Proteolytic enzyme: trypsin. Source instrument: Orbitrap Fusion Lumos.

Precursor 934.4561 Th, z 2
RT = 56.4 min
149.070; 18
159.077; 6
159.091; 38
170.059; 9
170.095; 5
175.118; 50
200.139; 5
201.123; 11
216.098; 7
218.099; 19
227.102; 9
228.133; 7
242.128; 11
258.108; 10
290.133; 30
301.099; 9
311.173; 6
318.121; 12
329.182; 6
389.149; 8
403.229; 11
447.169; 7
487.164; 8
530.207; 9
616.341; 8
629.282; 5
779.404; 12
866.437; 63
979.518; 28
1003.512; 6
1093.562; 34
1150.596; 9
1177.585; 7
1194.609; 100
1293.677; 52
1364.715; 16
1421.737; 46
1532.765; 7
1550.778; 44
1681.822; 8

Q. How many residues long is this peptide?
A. Length: 16 residues.

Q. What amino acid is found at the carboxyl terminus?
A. Arginine, written R.

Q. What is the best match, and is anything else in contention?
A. WMEGAVTNISYNVLDR - 99%

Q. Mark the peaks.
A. 159.091 (Imm-W) | 175.118 (y(1)) | 200.139 (int NI-CO) | 201.123 (int VT) | 216.098 (int TN) | 228.133 (int NI) | 258.108 (int EGA) | 290.133 (a(2)) | 311.173 (int TNI-H2O) | 329.182 (int TNI) | 389.149 (int MEGA) | 403.229 (y(3)) | 447.169 (b(3)) | 616.341 (y(5)) | 779.404 (y(6)) | 866.437 (y(7)) | 979.518 (y(8)) | 1093.562 (y(9)) | 1177.585 (y(10)-NH3) | 1194.609 (y(10)) | 1293.677 (y(11)) | 1364.715 (y(12)) | 1421.737 (y(13)) | 1532.765 (y(14)-H2O) | 1550.778 (y(14)) | 1681.822 (y(15))

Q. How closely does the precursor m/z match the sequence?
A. Expected m/z 934.4540; deviation +2.3 ppm.

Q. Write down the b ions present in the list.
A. b3.

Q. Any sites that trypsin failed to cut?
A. There are none.